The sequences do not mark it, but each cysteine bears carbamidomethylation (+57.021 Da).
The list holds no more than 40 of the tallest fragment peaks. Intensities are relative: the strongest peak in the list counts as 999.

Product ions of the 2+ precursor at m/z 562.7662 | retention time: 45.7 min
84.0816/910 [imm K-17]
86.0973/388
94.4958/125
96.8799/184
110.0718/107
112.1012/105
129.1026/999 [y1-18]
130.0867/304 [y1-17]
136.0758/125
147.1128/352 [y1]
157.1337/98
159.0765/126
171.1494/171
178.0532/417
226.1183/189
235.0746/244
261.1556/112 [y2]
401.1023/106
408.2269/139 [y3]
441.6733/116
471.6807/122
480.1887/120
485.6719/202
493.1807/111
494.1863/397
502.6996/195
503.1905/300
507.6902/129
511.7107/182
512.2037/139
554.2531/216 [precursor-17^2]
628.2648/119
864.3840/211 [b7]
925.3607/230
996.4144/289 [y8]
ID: KSEENEFNK - very strong
Modified residues: none | Theoretical neutral mass: 1123.5146 Da | Mass error: +2.9 ppm | Matched intensity: 43% | Cleavages seen: 4 of 8 | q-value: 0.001 | Organism: Saccharomyces cerevisiae

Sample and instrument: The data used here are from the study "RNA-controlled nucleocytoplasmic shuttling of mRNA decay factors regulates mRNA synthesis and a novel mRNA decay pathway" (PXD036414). Derived from Saccharomyces cerevisiae. Experimental condition: treatment: anti-FLAG pull-down (bait Xrn1-FLAG); extract: SDS-PAGE in-gel tryptic digest. The proteins were cleaved with trypsin. Tandem mass spectra were obtained on Q Exactive by means of HCD fragmentation.